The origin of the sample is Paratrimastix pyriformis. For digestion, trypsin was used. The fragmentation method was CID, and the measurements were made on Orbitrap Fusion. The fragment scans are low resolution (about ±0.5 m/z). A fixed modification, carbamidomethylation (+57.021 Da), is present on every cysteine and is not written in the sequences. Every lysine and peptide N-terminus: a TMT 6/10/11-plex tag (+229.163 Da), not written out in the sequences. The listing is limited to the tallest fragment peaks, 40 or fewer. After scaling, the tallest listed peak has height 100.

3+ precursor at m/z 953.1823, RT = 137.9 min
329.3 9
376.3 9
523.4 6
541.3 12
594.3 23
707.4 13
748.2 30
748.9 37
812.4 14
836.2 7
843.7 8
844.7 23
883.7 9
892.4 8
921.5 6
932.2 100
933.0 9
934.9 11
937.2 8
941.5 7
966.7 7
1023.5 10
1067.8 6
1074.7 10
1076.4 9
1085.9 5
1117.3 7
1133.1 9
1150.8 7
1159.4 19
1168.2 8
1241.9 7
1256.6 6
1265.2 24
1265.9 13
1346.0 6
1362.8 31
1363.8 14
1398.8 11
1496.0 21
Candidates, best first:
1. VPDGVDATTYNPPNIMVHLAFK: almost certain, 99%
Modified residues: only the fixed ones
Theoretical neutral mass: 2856.5250 Da
Explained intensity: 58%
Backbone bonds with an ion: 12 of 21
Protein match: Uncharacterized protein (PAPYR_9204, A0ABQ8UDQ1)
Position in protein: 167-188
Protein's organism: Paratrimastix pyriformis
Precursor neutral mass: 2856.525 Da
Peak annotations:
329.3 9 b1
376.3 9 y1
523.4 6 ?
541.3 12 b3
594.3 23 y3
707.4 13 y4
748.2 30 ?
748.9 37 y11 2+
812.4 14 b6
836.2 7 b14 2+
843.7 8 ?
844.7 23 y5
883.7 9 b7 or b15-H2O 2+
892.4 8 b15 2+
921.5 6 ?
932.2 100 ?
933.0 9 ?
934.9 11 ?
937.2 8 ?
941.5 7 ?
966.7 7 b8-H2O
1023.5 10 y16 2+
1067.8 6 ?
1074.7 10 y7
1076.4 9 b18 2+
1085.9 5 ?
1117.3 7 ?
1133.1 9 ?
1150.8 7 ?
1159.4 19 y19 2+ or b20-H2O 2+
1168.2 8 b20 2+
1241.9 7 b21 2+
1256.6 6 ?
1265.2 24 y21 2+
1265.9 13 ?
1346.0 6 ?
1362.8 31 b11
1363.8 14 b11 13C
1398.8 11 y10
1496.0 21 y11